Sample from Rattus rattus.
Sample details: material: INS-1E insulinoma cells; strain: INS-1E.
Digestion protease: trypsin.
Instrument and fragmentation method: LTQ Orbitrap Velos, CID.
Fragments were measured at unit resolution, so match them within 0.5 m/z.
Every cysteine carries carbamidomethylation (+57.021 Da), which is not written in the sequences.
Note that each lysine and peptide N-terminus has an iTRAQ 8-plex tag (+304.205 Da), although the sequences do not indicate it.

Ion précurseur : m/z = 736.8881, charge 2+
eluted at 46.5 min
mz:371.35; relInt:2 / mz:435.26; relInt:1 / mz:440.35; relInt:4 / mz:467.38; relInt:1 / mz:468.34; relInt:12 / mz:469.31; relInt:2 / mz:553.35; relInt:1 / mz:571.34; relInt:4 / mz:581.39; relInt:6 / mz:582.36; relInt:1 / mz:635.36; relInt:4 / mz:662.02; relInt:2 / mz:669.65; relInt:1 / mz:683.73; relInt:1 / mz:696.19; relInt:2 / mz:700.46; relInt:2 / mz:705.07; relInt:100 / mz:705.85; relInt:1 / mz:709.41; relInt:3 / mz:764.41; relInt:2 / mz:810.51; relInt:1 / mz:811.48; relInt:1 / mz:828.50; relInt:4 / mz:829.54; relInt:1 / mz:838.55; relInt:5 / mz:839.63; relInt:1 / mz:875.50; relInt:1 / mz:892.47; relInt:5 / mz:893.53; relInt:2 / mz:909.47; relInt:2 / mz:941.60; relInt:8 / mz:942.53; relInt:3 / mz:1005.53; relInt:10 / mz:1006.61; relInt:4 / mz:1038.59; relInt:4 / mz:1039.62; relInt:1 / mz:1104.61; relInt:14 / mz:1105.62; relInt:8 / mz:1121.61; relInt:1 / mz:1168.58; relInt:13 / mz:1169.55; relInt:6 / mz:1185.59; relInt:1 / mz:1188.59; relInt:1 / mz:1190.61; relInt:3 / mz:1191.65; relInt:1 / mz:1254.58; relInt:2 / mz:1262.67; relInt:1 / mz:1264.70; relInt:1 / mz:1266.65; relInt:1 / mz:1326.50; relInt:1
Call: YIQEAEM[+15.9949]LR (99%)
Modified residues: oxidation on M7; Formula: C57[13C]7H105N16[15N]O20S; Precursor mass error: -2.1 ppm; Bonds covered: 6 of 8; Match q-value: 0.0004; Order not shown by the fragments: A5-E6, L8-R9
Peak labels: 435.26: y3 | 440.35: a1 | 468.34: b1 | 469.31: b1 M+1 | 581.39: b2 | 582.36: b2 M+1 | 635.36: y5 | 709.41: b3 | 838.55: b4 | 839.63: b4 M+1 | 1005.53: y8 | 1006.61: y8 M+1 | 1038.59: b6 | 1039.62: b6 M+1 | 1168.58: b7-NH3 | 1169.55: b7-NH3 M+1 | 1185.59: b7